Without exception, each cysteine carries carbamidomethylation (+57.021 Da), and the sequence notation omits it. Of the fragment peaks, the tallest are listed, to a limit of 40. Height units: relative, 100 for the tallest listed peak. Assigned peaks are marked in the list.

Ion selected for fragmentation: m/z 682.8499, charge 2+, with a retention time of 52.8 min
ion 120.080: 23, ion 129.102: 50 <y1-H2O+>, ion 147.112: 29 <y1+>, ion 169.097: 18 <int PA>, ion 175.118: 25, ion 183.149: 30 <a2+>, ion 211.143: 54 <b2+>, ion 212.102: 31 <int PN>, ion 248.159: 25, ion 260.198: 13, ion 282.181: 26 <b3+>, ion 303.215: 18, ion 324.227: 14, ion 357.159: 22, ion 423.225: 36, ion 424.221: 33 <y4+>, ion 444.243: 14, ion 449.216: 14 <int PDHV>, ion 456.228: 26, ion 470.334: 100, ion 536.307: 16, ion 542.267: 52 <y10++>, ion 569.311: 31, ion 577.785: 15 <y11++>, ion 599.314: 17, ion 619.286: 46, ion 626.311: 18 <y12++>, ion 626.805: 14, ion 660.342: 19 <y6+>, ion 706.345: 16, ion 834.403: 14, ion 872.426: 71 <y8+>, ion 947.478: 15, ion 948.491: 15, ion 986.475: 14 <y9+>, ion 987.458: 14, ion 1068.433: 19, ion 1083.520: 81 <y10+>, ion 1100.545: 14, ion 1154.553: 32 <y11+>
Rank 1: LPAPNPDHVGGYK (firm)
Mods: none
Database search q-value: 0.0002
Protein match: Electrogenic aspartate/glutamate antiporter SLC25A13, mitochondrial (SLC25A13, Q9UJS0)
Species: Homo sapiens
Measured neutral mass: 1363.685 Da
Specificity: one end was not made by the enzyme

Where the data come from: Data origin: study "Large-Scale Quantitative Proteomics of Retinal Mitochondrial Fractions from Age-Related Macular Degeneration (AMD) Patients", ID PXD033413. The sample was obtained from Homo sapiens. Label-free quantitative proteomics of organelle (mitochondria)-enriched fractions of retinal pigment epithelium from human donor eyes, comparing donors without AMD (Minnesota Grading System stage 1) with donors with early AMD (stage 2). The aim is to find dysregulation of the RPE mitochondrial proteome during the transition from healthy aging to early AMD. Experimental condition: material: retinal pigment epithelium, organelle-enriched fraction; clinical group: no AMD (Minnesota Grading System stage 1). The peptides come from proteins digested with trypsin. Spectrometer: Orbitrap Fusion Lumos.